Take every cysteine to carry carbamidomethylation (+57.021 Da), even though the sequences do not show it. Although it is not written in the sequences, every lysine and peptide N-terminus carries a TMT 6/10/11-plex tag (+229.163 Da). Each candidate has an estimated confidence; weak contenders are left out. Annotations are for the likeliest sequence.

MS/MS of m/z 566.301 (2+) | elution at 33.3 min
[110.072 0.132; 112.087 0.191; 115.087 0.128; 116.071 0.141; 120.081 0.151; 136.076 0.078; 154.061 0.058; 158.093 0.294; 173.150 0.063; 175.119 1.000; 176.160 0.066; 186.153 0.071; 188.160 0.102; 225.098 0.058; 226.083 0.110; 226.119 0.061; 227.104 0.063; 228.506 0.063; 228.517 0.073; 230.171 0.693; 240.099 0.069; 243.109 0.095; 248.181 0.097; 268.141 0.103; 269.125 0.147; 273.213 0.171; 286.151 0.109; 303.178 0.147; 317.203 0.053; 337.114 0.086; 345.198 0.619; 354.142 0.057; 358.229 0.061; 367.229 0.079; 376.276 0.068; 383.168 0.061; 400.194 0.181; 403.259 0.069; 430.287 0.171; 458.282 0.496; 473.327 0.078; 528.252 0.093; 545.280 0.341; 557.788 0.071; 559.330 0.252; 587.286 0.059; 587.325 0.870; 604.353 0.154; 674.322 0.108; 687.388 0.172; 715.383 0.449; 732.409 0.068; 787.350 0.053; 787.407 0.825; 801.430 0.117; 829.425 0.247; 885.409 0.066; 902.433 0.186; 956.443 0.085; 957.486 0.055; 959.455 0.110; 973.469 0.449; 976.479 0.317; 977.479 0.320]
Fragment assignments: 175.119 [y1 +R], 303.178 [y2 +Q], 545.280 [y4 +QN], 674.322 [y5 +E], 787.407 [y6 +L], 345.198 [b1 +D], 458.282 [b2 +L], 587.325 [b3 +E], 715.383 [b4 +Q], 829.425 [b5 +N], 957.486 [b6 +Q], 158.093 [y1-NH3], 286.151 [y2-NH3], 400.194 [y3-NH3], 528.252 [y4-NH3], 317.203 [a1], 430.287 [a2], 559.330 [a3], 687.388 [a4], 801.430 [a5], 557.788 [precursor-NH3 2+], 243.109 [internal QN], 112.087 [R-NH3 immonium], 230.171 [cleaved tag]
Ranking:
1) DLEQNQR	0.99
Formula: C43[13C]4H79N14[15N]O17; Intensity explained: 63%; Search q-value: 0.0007; Protein: General negative regulator of transcription subunit 1 (CDC39, P25655); Taxon: Saccharomyces cerevisiae; Peptide ends: one end was not made by the enzyme; Order not fixed by the main ion series: none

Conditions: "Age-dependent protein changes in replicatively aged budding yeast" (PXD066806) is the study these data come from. The analysed material came from Saccharomyces cerevisiae. The sample: strain: BY4743 (diploid); material: isolated nuclei. Protein cleavage by trypsin. Mass spectrometer used: Q Exactive.